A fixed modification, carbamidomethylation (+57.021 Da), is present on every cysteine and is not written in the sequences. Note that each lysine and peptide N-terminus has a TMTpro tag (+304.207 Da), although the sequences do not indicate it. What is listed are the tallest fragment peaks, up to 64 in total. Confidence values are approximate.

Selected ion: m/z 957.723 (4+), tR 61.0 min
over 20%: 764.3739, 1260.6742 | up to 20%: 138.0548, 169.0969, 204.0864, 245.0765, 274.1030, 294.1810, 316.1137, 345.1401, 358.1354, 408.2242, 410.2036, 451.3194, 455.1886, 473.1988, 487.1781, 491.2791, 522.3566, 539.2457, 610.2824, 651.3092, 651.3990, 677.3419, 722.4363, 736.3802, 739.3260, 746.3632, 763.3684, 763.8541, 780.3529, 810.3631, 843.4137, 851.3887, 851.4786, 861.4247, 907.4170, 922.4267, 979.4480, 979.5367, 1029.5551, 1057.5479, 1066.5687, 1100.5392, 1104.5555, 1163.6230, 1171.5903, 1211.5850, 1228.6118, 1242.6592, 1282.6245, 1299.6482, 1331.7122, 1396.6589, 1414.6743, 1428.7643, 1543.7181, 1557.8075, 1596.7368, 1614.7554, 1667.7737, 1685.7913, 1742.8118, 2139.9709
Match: GEGESPPVNGADEAAGATGDAIEPAPPSQEAEAK 0.99
Modified residues: only the fixed ones | Elemental formula: C149[13C]14H257N39[15N]4O62 | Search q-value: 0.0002 | Organism: Rattus norvegicus
Fragment assignments: 169.0969 (PA internal), 245.0765 (DE internal), 274.1030 (GES internal), 294.1810 (PPV internal), 316.1137 (EGE internal), 345.1401 (SQE internal), 358.1354 (NGAD internal), 408.2242 (PPVN internal), 410.2036 (PPSQ internal), 451.3194 (y1), 491.2791 (b2), 522.3566 (y2), 539.2457 (PPSQE internal), 610.2824 (PPSQEA internal), 651.3990 (y3), 677.3419 (b4), 722.4363 (y4), 736.3802 (a5), 746.3632 (b5-18), 764.3739 (b5), 843.4137 (b6-18), 851.4786 (y5), 861.4247 (b6), 979.5367 (y6), 1029.5551 (a8), 1057.5479 (b8), 1066.5687 (y7), 1163.6230 (y8), 1171.5903 (b9), 1211.5850 (b10-17), 1228.6118 (b10), 1242.6592 (y9-18), 1260.6742 (y9), 1282.6245 (b11-17), 1299.6482 (b11), 1331.7122 (y10), 1396.6589 (b12-18), 1414.6743 (b12), 1428.7643 (y11), 1543.7181 (b13), 1557.8075 (y12), 1596.7368 (b14-18), 1614.7554 (b14), 1667.7737 (b15-18), 1685.7913 (b15), 1742.8118 (b16), 2139.9709 (b21-18)

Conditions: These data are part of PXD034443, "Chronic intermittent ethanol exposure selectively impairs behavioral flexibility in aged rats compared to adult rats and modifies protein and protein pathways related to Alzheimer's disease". The specimen is from Rattus norvegicus. The proteins had been digested by trypsin. Run on Q Exactive HF.